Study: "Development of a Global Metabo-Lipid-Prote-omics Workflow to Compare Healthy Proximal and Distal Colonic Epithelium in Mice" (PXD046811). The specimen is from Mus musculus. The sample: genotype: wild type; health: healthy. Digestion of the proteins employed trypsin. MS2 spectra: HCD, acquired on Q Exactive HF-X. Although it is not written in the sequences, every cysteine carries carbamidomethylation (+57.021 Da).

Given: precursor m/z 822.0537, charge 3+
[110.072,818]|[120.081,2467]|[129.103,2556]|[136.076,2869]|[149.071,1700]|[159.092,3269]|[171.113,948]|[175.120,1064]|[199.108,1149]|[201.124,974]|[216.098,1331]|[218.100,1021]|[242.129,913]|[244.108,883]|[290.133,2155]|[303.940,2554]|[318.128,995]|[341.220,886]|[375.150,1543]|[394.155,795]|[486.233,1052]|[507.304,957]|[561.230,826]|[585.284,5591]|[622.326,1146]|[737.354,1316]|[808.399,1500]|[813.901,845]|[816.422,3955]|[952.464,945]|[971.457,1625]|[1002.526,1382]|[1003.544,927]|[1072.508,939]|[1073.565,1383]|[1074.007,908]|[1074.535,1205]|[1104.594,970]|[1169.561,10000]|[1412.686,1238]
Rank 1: WMGWINTYSGVPTYADDFKGR
ID confidence: almost certain
Modifications: none | Elemental formula: C114H158N28O32S | Precursor error: +3.0 ppm | Share of listed intensity explained: 67% | Protein's organism: Mus musculus | Residues whose order the peaks leave open: W1-M2, I5-Y8, S9-V11, F18-G20
Ions assigned:
m/z 120.081: Imm-F
m/z 136.076: Imm-Y
m/z 159.092: Imm-W
m/z 171.113: int PT-CO
m/z 175.120: y1
m/z 199.108: int PT
m/z 216.098: int NT
m/z 244.108: int GW
m/z 290.133: a2
m/z 318.128: b2
m/z 375.150: b3
m/z 486.233: y8++
m/z 507.304: y4
m/z 561.230: b4
m/z 585.284: y10++
m/z 622.326: y5
m/z 737.354: y6
m/z 808.399: y7
m/z 952.464: y17++
m/z 971.457: y8
m/z 1072.508: y9
m/z 1074.007: y19++
m/z 1169.561: y10
m/z 1412.686: y13